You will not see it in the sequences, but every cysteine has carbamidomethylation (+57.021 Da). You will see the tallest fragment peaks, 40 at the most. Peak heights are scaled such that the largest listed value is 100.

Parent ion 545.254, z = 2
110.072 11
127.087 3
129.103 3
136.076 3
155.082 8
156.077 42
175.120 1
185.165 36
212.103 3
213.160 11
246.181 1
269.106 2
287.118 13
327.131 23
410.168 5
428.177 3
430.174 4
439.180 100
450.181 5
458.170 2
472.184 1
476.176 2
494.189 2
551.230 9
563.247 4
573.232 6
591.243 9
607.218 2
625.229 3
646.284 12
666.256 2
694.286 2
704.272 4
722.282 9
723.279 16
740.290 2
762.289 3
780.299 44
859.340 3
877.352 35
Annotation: 156.08 = y1 +H, 287.12 = y2 +M, 450.18 = y3 +Y, 551.23 = y4 +T, 666.26 = y5 +D, 723.28 = y6 +G, 780.30 = y7 +G, 877.35 = y8 +P, 439.18 = y8++, 213.16 = b2 +VL, 269.11 = y2-H2O, 762.29 = y7-H2O, 859.34 = y8-H2O, 430.17 = y8-H2O++, 185.17 = a2, 127.09 = internal PG-CO, 155.08 = internal PG, 212.10 = internal PGG, 327.13 = internal PGGD, 428.18 = internal PGGDT, 591.24 = internal PGGDTY, 110.07 = imm. H, 136.08 = imm. Y
Likeliest peptide: VLPGGDTYMH [near certain, 99%]
Modifications: none
Molecular formula: C48H72N12O15S
Share of listed intensity explained: 86%
Cleavages seen: 8 of 9
Protein: Anthrax toxin receptor 1 (ANTXR1, Q9H6X2)
Organism: Homo sapiens
Observed mass: 1088.493 Da
Order not fixed by the main ion series: V1-L2

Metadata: The material is from Homo sapiens. Acquired with HCD fragmentation.